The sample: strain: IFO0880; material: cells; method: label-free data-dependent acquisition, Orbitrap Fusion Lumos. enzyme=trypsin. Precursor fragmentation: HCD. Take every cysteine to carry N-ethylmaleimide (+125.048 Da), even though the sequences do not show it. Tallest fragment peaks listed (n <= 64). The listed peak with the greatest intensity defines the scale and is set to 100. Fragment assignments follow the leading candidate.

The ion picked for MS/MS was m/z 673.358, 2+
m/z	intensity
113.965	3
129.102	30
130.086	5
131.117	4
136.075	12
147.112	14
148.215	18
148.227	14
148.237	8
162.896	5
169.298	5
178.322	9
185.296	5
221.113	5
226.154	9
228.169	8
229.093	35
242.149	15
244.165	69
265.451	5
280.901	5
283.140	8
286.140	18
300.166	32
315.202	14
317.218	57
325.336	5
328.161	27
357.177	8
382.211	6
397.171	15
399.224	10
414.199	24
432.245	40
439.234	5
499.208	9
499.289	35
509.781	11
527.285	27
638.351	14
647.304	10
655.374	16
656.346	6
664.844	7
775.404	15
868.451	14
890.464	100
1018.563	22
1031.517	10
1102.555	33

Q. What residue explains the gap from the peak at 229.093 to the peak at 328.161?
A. The match is valine (V): gap 99.068, residue mass 99.068.

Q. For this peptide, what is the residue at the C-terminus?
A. Lysine, symbol K.

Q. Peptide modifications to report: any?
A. The answer is no.

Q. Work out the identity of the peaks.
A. 129.102 [y1-H2O+]; 130.086 [y1-NH3+]; 136.075 [Imm-Y]; 147.112 [y1+]; 226.154 [y2-H2O+]; 228.169 [int. VK]; 229.093 [b3+]; 244.165 [y2+]; 300.166 [a4+]; 315.202 [y3+]; 328.161 [b4+]; 439.234 [b5-NH3+]; 509.781 [y9++]; 647.304 [int. PESVYA]; 664.844 [prec-NH3++]; 775.404 [y7-H2O+]; 868.451 [b9+]; 890.464 [y8+]; 1018.563 [y9+]; 1031.517 [b10+]; 1102.555 [b11+]

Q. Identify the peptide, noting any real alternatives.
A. GGNVKPESVYAPK, probability 0.99

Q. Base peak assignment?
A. That's y8+ at m/z 890.464, in other words the last 8 residues (PESVYAPK), charge 1+.

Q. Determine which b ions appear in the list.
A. b3, b4, b9, b10 and b11.

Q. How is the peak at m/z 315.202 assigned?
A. You are looking at y3+ at m/z 315.202, which corresponds to the last 3 residues (APK), charge 1+.